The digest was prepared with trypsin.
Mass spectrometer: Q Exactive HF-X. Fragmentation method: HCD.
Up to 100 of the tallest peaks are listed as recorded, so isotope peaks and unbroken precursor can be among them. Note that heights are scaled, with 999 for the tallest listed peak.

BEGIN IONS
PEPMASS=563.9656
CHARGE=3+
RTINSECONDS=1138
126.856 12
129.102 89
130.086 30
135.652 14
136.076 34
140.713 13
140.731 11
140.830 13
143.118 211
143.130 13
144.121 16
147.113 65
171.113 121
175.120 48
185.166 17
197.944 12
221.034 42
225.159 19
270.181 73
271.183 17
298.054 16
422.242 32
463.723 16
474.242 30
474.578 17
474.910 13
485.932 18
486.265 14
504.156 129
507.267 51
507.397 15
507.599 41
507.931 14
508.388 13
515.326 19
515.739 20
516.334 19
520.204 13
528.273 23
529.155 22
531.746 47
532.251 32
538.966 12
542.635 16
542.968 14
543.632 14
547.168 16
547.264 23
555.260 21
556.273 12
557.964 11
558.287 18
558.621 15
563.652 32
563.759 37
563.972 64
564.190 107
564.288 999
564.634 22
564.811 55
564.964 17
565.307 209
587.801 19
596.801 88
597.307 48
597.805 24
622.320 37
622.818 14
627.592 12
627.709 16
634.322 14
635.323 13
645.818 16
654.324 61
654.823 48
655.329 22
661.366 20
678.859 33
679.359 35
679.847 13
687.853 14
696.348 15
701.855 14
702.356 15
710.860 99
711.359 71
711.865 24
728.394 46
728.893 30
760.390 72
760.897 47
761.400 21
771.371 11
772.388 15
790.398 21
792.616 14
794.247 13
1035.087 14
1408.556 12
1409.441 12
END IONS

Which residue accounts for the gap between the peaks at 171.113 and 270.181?
Peak-to-peak difference 99.068; matches valine (V), residue mass 99.068.

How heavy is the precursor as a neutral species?
With 1.00728 as the proton mass, (m/z − 1.00728) × 3 = 1688.875 Da.

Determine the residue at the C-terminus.
K, that is, lysine.

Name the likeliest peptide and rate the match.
{"GLVLDHGARHPDM[Oxidation]KK": "99%"}

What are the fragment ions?
mz,ion
129.102,y(1)-H2O
130.086,y(1)-NH3
143.118,a(2)
144.121,a(2) M+1
147.113,y(1)
171.113,b(2)
270.181,b(3)
271.183,b(3) M+1
422.242,y(3)
474.242,y(12)+++
474.578,y(12)+++ M+1
474.910,y(12)+++ M+2
507.267,y(13)+++
507.599,y(13)+++ M+1
507.931,y(13)+++ M+2
528.273,y(9)++
542.635,parent-CH4SO+++
542.968,parent-CH4SO+++ M+1
557.964,parent-H2O+++
558.287,parent-NH3+++
558.621,parent-NH3+++ M+1
587.801,y(10)-H2O++
596.801,y(10)++
597.307,y(10)++ M+1
597.805,y(10)++ M+2
622.320,y(11)-CH4SO++
622.818,y(11)-CH4SO++ M+1
634.322,y(5)
654.324,y(11)++
654.823,y(11)++ M+1
655.329,y(11)++ M+2
678.859,y(12)-CH4SO++
679.359,y(12)-CH4SO++ M+1
701.855,y(12)-H2O++
702.356,y(12)-NH3++
710.860,y(12)++
711.359,y(12)++ M+1
711.865,y(12)++ M+2
728.394,y(13)-CH4SO++
728.893,y(13)-CH4SO++ M+1
760.390,y(13)++
760.897,y(13)++ M+1
761.400,y(13)++ M+2
771.371,y(6)
772.388,b(14)++